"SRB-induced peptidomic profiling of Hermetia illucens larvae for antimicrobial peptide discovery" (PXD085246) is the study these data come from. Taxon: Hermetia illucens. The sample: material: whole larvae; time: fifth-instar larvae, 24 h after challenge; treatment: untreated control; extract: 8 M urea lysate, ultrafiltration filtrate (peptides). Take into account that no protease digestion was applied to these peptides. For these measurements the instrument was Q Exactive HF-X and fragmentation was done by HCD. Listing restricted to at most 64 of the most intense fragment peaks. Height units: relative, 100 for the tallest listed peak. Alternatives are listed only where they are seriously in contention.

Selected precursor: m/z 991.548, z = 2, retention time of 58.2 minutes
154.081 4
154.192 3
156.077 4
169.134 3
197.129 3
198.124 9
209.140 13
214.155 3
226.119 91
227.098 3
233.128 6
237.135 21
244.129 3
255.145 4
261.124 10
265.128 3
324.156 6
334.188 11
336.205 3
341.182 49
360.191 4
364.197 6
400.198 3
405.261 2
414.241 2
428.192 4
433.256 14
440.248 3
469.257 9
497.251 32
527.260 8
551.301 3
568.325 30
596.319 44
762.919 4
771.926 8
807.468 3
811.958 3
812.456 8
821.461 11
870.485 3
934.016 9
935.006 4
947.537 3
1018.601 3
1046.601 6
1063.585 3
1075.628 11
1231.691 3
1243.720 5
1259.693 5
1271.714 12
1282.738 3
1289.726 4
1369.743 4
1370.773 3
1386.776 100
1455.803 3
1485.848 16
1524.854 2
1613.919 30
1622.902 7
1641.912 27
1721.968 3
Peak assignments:
mz,ion
1386.776,y13
226.119,y2-H2O
341.182,y3
596.319,b5
497.251,b4
1613.919,a15
568.325,a5
1641.912,b15
237.135,internal-VH
1485.848,y14
433.256,internal-PVHV
209.140,internal-VH-CO
1271.714,y12-H2O
821.461,b15²⁺
334.188,internal-PVH
1075.628,y10
261.124,b2
469.257,a4
934.016,b17²⁺
771.926,b14²⁺
812.456,b15-H2O²⁺
1622.902,y15
324.156,y3-NH3
233.128,a2
1259.693,b11
762.919,b14-H2O²⁺
1369.743,y13-NH3
360.191,b3
1289.726,y12
440.248,y4
244.129,y2
1455.803,b13
336.205,internal-VHV
1721.968,y16
1231.691,a11
197.129,internal-PV
169.134,internal-PV-CO
811.958,y15²⁺
Matches:
1. YPVHVPVDRPVPVSVPQP - 99%
Modified residues: none; Elemental formula: C93H144N24O24; Theoretical neutral mass: 1981.0785 Da; Backbone bonds with an ion: 12 of 17; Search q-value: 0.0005; Protein's organism: Hermetia illucens; Order not shown by the fragments: Y1-P2, V7-D8, R9-V11, P12-V13